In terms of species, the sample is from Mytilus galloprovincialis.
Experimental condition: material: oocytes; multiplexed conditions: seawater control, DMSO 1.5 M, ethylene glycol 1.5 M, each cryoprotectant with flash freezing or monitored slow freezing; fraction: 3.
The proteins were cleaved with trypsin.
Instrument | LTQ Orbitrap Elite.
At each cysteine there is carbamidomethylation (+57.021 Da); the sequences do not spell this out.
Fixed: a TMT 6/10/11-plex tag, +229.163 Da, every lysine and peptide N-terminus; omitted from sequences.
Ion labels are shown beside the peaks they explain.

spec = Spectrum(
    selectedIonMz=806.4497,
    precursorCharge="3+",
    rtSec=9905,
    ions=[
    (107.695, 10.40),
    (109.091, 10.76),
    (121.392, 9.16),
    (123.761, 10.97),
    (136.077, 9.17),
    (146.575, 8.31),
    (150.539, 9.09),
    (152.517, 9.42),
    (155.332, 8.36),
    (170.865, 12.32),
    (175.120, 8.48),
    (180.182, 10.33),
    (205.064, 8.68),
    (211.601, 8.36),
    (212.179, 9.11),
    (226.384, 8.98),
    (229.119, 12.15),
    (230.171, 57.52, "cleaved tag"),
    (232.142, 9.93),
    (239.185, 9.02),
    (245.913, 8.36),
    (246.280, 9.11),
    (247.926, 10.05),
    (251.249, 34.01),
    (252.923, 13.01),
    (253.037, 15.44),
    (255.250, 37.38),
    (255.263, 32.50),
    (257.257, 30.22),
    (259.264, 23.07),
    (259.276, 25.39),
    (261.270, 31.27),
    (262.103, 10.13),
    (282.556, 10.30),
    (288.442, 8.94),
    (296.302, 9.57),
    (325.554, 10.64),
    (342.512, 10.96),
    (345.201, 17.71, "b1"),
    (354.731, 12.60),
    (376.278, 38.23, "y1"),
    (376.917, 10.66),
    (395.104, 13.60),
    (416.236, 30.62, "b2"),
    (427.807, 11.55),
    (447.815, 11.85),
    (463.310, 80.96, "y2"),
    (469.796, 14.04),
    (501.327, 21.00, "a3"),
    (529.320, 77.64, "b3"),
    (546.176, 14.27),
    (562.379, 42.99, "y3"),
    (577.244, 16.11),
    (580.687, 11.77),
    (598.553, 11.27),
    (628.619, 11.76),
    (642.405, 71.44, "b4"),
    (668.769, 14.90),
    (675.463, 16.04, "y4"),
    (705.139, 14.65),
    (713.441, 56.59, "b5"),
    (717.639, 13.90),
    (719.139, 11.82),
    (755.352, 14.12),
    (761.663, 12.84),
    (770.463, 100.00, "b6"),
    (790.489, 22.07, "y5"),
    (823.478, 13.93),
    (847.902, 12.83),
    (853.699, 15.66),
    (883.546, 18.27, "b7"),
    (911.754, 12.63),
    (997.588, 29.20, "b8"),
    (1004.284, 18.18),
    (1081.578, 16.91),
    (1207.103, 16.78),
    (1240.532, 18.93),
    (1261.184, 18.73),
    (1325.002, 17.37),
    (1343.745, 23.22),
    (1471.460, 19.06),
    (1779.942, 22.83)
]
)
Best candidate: DAIIAGLNETDGDLDLVSK
Probability: 0.90
Modifications: only the fixed ones
Elemental formula: C99[13C]8H179N23[15N]2O37
Explained intensity: 41%
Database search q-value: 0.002
Protein's organism: Mytilus galloprovincialis
Measured neutral mass: 2416.327 Da
Residues whose order the peaks leave open: E9-L14